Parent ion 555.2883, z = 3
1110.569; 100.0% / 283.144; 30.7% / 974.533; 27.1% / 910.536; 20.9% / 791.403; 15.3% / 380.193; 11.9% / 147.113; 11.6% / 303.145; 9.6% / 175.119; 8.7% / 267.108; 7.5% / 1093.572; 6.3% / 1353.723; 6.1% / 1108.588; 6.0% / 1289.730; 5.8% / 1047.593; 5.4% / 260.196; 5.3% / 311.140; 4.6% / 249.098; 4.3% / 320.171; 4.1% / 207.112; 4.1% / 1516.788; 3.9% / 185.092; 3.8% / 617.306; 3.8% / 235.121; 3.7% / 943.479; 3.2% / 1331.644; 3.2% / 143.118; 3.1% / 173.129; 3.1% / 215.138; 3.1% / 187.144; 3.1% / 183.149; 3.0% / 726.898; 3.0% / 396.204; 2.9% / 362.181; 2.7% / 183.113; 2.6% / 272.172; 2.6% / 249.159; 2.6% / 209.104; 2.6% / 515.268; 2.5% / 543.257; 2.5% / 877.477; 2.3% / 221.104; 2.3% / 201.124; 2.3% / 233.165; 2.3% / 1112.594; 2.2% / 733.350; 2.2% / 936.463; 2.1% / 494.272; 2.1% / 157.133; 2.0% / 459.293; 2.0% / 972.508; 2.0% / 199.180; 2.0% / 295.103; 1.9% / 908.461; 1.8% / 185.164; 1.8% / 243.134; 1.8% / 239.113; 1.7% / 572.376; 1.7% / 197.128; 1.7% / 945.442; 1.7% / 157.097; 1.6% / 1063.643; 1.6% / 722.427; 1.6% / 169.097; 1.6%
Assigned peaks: 147.113: y1 | 260.196: y2 | 283.144: a2 | 311.140: b2 | 362.181: int. LEH-H2O | 380.193: int. LEH | 459.293: y4 | 543.257: int. YLEH | 572.376: y5 | 877.477: y8 | 910.536: y9-CH4SO | 945.442: b8 | 974.533: y9 | 1047.593: y10-CH4SO | 1093.572: y10-H2O | 1353.723: y12 | 1516.788: y13
Suggested sequence: FYLEHPSAM[+15.9949]LAQLK [0.99]
Formula: C77H118N18O21S; Precursor mass error: -0.5 ppm; Bonds covered: 9 of 13; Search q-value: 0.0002; Species: Caenorhabditis elegans; Measured neutral mass: 1662.843 Da; Order taken from the database: L3-H5, S7-A8, A11-Q12

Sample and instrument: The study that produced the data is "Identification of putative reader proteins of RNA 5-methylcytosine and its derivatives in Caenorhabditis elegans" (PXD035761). The sample derives from Caenorhabditis elegans. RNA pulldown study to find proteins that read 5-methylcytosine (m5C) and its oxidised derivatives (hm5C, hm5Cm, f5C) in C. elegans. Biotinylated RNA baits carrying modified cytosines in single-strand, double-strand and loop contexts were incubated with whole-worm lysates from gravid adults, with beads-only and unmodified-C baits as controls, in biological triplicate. Sample conditions: material: whole worm lysate, RNA bait pulldown; time: gravid adult; medium: NGM plates with E. coli HB101. Enzymatic digestion was performed using trypsin. The instrument in this experiment was Q Exactive. The peak lists were processed by MaxQuant, which moves fragments of known charge to their 1+ m/z.